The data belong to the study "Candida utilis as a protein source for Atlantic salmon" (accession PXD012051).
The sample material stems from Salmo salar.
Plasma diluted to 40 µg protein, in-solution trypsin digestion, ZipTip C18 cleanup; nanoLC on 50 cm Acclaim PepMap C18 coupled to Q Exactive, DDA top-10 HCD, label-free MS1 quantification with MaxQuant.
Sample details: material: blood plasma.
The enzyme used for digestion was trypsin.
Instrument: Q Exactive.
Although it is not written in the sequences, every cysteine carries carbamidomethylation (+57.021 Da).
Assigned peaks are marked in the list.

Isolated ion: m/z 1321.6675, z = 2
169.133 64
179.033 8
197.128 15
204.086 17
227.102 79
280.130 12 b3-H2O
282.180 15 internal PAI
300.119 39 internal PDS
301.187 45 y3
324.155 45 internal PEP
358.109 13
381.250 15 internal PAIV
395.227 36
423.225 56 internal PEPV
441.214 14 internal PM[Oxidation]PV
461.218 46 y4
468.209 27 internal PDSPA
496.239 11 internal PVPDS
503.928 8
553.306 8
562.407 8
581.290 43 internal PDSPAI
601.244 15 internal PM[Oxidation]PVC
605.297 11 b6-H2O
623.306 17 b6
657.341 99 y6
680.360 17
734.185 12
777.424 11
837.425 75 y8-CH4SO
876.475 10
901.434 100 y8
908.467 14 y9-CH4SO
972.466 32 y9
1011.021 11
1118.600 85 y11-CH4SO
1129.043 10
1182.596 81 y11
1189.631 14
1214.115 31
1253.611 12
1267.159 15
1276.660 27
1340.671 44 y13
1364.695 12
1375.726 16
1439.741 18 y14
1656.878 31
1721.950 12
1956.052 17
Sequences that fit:
#1 EAPEPVPDSPAIVSAPLAPM[Oxidation]PVCPGK - 90%
Modifications: oxidation on M20; Elemental formula: C117H188N28O37S2; Calculated mass: 2641.3132 Da; Error: +2.8 ppm; Protein: Alpha-2-HS-glycoprotein 2 (ahsg2, A0A1S3R078); Residues: 349-374; Organism: Salmo salar; Residues the ladder does not order: E1-V6, P7-I12, S14-A15, P16-L17, P19-M20, P21-V22, P24-K26